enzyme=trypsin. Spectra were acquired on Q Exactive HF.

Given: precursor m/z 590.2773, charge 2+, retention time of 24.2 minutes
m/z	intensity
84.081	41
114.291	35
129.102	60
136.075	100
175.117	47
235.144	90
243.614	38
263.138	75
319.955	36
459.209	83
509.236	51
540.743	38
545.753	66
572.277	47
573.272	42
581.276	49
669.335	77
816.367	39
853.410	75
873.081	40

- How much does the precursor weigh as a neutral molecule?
  First m/z − 1.00728, then × 2: 1178.540 Da.

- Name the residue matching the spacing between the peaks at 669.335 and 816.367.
  The two peaks differ by 147.032; this matches methionine (M) with oxidation, residue mass 147.035.

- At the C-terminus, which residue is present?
  R (arginine).

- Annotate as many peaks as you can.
  175.117  y_1
669.335  y_5
816.367  y_6
459.209  y_7++
540.743  y_8++
263.138  b_2
853.410  y_7-CH4SO
235.144  a_2
581.276  precursor-H2O++
136.075  imm(Y)

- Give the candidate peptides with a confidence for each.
  VYTM[Oxidation]HEIDR (secure)

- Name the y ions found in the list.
  y1, y5, y6, y7 and y8.

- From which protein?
  Arginase (BATR1942_18215, A0ABM5M2T5), residues 190 to 198.

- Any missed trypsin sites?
  None were missed.